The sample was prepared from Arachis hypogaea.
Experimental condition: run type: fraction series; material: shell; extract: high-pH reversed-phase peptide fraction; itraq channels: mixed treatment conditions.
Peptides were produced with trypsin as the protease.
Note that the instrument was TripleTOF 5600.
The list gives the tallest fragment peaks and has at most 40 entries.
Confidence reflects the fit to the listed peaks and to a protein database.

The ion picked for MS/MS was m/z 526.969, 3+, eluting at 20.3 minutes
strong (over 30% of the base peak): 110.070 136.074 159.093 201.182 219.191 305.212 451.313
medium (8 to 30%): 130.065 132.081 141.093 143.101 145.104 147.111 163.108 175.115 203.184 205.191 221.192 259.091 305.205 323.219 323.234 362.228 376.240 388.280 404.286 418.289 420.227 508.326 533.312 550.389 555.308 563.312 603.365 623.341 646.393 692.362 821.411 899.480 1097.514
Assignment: [iTRAQ8plex]-DILHDMVK[iTRAQ8plex] 0.99
PTMs: an iTRAQ 8-plex tag on the N-terminus and an iTRAQ 8-plex tag on K8 | Elemental formula: C56[13C]14H119N17[15N]2O19S | Cleavages seen: 5 of 7 | Precursor neutral mass: 1577.885 Da
What each peak is:
451.31	y1
110.07	imm. H
420.23	b1
305.21	intact tag
646.39	b3
533.31	b2
550.39	y2